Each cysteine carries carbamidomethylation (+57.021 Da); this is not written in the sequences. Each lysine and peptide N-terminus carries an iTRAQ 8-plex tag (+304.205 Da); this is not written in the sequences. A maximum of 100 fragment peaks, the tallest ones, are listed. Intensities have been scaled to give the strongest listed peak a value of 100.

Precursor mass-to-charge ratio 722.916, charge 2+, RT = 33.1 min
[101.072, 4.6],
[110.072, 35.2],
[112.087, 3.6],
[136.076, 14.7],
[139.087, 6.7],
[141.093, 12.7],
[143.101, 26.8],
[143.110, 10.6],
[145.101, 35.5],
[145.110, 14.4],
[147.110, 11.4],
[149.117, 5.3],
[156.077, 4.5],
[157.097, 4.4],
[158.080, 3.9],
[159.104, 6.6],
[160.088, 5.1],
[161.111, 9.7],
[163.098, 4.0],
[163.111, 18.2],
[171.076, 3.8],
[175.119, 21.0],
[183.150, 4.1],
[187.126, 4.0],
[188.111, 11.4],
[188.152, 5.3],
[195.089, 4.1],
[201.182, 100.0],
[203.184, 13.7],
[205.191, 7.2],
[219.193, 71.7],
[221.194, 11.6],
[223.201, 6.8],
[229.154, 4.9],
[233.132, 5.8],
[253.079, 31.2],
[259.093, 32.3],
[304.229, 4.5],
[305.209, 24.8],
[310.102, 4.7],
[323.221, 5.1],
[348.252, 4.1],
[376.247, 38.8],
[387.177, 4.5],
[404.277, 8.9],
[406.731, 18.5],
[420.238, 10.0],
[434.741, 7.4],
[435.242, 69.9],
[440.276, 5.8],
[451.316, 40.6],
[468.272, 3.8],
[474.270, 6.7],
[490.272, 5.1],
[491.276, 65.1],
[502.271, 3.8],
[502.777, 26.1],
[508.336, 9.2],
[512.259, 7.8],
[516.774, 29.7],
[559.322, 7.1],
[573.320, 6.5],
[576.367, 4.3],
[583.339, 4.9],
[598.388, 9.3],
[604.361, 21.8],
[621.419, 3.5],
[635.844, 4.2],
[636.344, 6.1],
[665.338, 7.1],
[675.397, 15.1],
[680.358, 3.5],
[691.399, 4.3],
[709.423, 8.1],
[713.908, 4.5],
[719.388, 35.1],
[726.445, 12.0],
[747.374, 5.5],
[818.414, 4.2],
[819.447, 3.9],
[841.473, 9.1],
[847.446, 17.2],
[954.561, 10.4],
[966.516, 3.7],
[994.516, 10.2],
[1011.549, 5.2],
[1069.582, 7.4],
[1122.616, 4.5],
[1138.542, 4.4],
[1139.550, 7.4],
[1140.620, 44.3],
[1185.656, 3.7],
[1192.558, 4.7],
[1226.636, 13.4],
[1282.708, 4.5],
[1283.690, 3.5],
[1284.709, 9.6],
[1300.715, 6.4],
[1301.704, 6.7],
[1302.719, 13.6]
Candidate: ADIDQFK
Confidence: firm
Elemental formula: C51[13C]14H105N15[15N]2O19; Monoisotopic mass: 1443.8183 Da; Matched intensity: 23%; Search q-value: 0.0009; Species: Penaeus vannamei; Neutral mass: 1443.817 Da; Order taken from the database: none
Peak annotations:
b2: 491.28
y1: 451.32
b1: 376.25
b4: 719.39
b3: 604.36
b5: 847.45
y3: 726.45
y5: 954.56
b6: 994.52
y2: 598.39
y4: 841.47
y3-NH3: 709.42
y6: 1069.58
imm(Q): 101.07
p-H2O²⁺: 713.91
a3: 576.37
a1: 348.25
a5: 819.45
a6: 966.52

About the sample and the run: Sample from Penaeus vannamei. Conditions of this sample: material: hepatopancreas; treatment: white spot syndrome virus infection; time: 12 h post infection. Proteolysis was carried out with trypsin. Spectra were acquired on Q Exactive HF.